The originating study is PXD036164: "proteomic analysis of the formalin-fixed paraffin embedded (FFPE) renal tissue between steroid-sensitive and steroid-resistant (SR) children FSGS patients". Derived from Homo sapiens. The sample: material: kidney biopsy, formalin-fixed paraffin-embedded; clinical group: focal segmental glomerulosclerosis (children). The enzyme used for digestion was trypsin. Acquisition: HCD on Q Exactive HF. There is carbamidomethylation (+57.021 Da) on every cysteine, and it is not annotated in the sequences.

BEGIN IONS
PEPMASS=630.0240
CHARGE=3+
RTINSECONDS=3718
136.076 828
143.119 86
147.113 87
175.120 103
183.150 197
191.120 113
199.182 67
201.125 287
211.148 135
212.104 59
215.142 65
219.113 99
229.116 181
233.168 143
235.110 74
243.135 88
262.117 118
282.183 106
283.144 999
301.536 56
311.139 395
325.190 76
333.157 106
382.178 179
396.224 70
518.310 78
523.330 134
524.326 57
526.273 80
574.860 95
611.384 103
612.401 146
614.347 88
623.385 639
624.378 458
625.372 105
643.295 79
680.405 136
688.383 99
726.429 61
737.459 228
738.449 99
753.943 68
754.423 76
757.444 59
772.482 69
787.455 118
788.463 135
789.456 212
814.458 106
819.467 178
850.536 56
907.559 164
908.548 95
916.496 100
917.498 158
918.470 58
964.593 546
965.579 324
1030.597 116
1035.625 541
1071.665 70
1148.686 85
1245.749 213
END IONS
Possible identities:
1. FYAFNPLAGGLLTGK[Dimethyl]YK [85%]
PTMs: dimethylation on K15
Elemental formula: C93H138N20O22
Calculated mass: 1887.0295 Da
Mass error: +11.0 ppm
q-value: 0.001
Source protein: Aldo-keto reductase family 7 member A3 (AKR7A3, O95154)
Organism: Homo sapiens
Precursor neutral mass: 1887.050 Da
Matched peaks:
- 136.076: imm(Y)
- 147.113: y1
- 191.120: AF-CO internal
- 212.104: NP internal
- 215.142: LT internal
- 219.113: AF internal
- 235.110: YA internal
- 282.183: PLA internal
- 283.144: a2
- 311.139: b2
- 325.190: NPL internal
- 333.157: AFN internal
- 382.178: b3
- 396.224: NPLA internal
- 518.310: y10++
- 523.330: y4
- 574.860: y11++
- 623.385: y12++
- 624.378: y5
- 643.295: b5
- 680.405: y13++
- 737.459: y6
- 753.943: y14++
- 789.456: y15++
- 850.536: y7
- 907.559: y8
- 964.593: y9
- 1035.625: y10
- 1148.686: y11
- 1245.749: y12